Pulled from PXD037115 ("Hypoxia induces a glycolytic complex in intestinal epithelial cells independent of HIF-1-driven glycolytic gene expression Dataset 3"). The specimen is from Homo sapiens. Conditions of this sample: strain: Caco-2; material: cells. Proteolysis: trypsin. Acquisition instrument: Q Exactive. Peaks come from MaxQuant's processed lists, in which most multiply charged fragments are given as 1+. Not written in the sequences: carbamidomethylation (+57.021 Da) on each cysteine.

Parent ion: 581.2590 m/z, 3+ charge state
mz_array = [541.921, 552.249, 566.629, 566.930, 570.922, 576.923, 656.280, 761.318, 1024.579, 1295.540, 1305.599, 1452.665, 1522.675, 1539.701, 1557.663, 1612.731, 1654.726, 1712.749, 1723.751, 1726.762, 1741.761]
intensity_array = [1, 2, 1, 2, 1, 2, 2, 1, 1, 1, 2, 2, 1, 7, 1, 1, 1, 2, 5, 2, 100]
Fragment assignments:
mz,ion
1305.599,y10
1452.665,y11
1539.701,y12
1654.726,y13
552.249,y13+++
1522.675,y12-NH3
1741.761,precursor
Proposed peptide: SDSFENPVLQQHFR with a calcium ion in place of two protons (+37.947 Da); the site is not settled
Conf.: 40%
Other candidates: none in contention
Observed mass: 1740.755 Da